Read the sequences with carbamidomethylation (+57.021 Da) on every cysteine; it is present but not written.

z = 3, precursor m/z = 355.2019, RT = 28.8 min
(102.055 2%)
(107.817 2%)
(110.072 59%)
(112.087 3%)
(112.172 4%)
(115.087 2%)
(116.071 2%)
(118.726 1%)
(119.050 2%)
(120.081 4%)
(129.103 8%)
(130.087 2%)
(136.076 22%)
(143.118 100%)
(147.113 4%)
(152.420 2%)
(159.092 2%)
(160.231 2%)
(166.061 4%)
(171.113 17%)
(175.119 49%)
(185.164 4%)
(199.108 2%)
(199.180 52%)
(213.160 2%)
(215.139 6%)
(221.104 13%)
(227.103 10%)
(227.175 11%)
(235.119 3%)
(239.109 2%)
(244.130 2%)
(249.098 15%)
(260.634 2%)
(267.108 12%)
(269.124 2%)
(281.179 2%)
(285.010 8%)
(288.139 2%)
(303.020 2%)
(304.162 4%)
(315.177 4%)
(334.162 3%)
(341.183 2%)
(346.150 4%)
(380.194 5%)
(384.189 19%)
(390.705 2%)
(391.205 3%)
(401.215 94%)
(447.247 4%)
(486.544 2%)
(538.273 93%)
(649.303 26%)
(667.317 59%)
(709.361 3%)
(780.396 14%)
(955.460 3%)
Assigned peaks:
102.06 imm E
110.07 imm H
112.09 imm R-NH3
143.12 a2
171.11 b2
175.12 y1
185.16 internal VL-CO
199.11 internal PE-CO
199.18 internal LI-CO
213.16 internal VL
227.10 internal PE
227.18 internal LI
235.12 internal HP
249.10 internal EH-H2O
260.63 y4-H2O++
267.11 internal EH
304.16 y2
334.16 y5++
380.19 internal IEH
384.19 y3-NH3
390.71 y6++
401.22 y3
447.25 y7++
538.27 y4
649.30 y5-H2O
667.32 y5
780.40 y6
Best match: AVLIEHPER
Confidence in the match: confident
Other candidates: n/a
Mods: none
Elemental formula: C47H78N14O14
Theoretical neutral mass: 1062.5822 Da
Cleavages seen: 7 of 8
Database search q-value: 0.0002
Protein match: Lipoprotein (TPE_0848, S6A876)
Position in protein: 36-44

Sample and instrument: Sample conditions: organism: Treponema pedis; material: cell pellet. Proteolysis: trypsin. Instrument for these spectra: Q Exactive.